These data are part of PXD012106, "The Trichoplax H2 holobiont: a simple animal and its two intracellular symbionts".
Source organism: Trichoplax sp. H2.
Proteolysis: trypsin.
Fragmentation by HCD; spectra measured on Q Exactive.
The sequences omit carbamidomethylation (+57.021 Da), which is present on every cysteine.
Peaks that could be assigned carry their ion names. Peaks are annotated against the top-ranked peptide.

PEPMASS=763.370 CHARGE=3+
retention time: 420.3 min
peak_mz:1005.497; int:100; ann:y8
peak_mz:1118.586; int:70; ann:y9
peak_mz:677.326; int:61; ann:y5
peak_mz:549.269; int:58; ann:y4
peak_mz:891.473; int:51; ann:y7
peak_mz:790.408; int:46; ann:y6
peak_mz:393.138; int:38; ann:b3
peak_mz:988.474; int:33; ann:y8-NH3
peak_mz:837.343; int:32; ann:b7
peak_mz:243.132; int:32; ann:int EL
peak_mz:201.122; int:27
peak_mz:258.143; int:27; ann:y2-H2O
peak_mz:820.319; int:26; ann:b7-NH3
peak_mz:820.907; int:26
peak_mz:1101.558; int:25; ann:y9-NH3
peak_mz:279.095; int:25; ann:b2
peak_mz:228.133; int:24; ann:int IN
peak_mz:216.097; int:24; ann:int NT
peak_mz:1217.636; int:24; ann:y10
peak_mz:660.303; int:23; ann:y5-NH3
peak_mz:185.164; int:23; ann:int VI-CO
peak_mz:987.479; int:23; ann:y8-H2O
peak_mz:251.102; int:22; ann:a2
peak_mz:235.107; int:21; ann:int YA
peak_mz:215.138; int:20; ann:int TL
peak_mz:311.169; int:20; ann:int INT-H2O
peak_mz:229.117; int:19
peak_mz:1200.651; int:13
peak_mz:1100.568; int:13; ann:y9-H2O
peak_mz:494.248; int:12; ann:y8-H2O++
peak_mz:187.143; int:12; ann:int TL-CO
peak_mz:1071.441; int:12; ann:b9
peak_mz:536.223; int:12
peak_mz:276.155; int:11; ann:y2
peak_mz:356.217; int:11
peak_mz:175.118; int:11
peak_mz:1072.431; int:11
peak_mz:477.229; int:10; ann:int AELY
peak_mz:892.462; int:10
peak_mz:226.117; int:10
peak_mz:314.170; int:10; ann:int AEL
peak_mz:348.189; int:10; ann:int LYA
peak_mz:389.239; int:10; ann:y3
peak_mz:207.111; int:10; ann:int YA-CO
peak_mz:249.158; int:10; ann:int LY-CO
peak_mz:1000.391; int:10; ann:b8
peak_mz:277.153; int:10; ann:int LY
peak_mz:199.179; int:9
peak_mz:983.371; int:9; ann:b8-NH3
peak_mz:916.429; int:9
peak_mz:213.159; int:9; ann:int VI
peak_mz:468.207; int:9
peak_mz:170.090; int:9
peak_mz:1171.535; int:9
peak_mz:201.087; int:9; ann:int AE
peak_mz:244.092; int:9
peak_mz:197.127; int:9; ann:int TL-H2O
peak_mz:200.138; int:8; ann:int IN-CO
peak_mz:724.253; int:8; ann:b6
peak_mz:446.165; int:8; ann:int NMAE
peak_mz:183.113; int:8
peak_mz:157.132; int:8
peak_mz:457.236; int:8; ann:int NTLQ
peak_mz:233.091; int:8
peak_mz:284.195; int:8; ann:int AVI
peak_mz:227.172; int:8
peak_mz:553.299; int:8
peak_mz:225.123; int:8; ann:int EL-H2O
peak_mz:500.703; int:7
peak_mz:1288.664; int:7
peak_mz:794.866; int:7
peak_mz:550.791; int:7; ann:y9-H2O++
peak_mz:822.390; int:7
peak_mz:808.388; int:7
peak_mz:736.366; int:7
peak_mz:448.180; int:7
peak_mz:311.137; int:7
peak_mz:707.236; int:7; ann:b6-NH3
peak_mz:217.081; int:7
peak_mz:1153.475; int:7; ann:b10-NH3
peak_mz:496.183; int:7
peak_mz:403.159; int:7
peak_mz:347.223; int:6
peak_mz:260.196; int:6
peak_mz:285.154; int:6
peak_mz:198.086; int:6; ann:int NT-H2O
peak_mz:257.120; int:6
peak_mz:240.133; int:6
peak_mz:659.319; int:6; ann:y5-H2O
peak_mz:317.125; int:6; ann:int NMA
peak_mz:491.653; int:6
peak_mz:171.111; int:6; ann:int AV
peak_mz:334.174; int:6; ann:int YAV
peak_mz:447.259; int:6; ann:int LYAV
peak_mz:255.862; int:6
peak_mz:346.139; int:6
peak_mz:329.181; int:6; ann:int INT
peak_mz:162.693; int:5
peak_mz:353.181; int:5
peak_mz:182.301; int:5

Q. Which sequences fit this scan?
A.
1. YDNMAELYAVINTLQCLEK: 0.99

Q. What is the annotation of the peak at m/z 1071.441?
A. m/z 1071.441 is labelled b9, which refers to the first 9 residues (YDNMAELYA), charge 1+.

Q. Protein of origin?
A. Vacuolar protein sorting-associated protein 28 homolog (TRIADDRAFT_22070, B3RRJ1, Trichoplax adhaerens), residues 30 to 48.

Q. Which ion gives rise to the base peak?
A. The peak at m/z 1005.497 is assigned to y8, which represents the last 8 residues (NTLQCLEK), charge 1+.

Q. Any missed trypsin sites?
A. No, none.